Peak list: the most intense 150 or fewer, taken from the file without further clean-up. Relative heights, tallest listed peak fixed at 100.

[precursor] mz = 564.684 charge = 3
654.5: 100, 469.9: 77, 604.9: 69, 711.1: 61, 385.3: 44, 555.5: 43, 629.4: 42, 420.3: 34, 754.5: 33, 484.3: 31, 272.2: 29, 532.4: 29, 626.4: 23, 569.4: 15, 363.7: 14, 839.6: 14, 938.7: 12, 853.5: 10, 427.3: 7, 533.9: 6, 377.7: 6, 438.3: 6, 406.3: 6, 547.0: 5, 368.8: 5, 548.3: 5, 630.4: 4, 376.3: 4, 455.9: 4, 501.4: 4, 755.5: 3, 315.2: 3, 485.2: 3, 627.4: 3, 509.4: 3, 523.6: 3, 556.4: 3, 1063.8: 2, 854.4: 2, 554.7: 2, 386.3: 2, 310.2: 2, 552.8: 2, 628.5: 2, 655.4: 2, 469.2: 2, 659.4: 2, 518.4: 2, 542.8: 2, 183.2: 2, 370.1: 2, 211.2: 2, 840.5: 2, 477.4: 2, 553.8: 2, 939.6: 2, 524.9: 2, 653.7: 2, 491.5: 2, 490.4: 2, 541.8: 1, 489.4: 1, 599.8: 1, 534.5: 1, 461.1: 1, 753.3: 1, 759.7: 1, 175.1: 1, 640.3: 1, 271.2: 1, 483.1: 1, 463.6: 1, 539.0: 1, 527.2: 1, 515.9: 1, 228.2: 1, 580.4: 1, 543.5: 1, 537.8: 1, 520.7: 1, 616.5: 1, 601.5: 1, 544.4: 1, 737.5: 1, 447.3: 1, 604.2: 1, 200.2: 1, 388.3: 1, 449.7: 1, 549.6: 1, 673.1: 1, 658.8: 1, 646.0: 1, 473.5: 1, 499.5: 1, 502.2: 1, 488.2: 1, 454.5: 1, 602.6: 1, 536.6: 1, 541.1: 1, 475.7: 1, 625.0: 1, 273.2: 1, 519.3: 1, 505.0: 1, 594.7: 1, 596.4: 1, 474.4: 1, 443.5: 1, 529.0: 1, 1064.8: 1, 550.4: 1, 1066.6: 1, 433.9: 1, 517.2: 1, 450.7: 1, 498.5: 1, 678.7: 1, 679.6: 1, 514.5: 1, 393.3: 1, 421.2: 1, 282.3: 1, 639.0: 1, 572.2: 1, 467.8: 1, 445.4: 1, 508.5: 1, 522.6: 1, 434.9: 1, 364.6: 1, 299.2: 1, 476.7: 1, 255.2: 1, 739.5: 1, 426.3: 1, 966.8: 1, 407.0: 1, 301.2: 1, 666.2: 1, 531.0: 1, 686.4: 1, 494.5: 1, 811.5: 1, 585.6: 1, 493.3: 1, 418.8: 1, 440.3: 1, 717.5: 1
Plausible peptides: {"(tmt)-ASLQPLVQAAVLPR": 0.99}
Chemical formula: C74[13C]4H135N20[15N]O20; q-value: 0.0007; Protein match: Protein PML (PML, P29590); Protein's organism: Homo sapiens; Observed mass: 1691.030 Da; Residues whose order the peaks leave open: A1-L3, P13-R14
Fragment matches:
272.2 → y2
385.3 → y3
484.3 → y4
555.5 → y5
626.4 → y6
754.5 → y7
377.7 → y7++
853.5 → y8
427.3 → y8++
1063.8 → y10
532.4 → y10++
501.4 → b3
629.4 → b4
363.7 → b5++
839.6 → b6
420.3 → b6++
938.7 → b7
469.9 → b7++
533.9 → b8++
569.4 → b9++
604.9 → b10++
654.5 → b11++
711.1 → b12++
386.3 → y3 isotope
485.2 → y4 isotope
502.2 → b3 isotope
556.4 → y5 isotope
627.4 → y6 isotope
630.4 → b4 isotope
755.5 → y7 isotope
840.5 → b6 isotope
854.4 → y8 isotope
939.6 → b7 isotope
1064.8 → y10 isotope

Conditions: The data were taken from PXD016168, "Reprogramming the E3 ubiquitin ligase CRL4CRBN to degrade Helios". The sample was obtained from Homo sapiens. The sample: run type: fraction series; strain: Jurkat; material: cells; health: T-cell acute lymphoblastic leukemia cell line; time: 4 hours; tmt channels: vehicle (DMSO) x3, ALV1 1 µM, ALV2 1 µM; fraction: 14. Proteins were digested with trypsin. MS instrument: Orbitrap Fusion Lumos | fragmentation: CID. Low-resolution MS/MS; allow 0.5 m/z on fragment masses.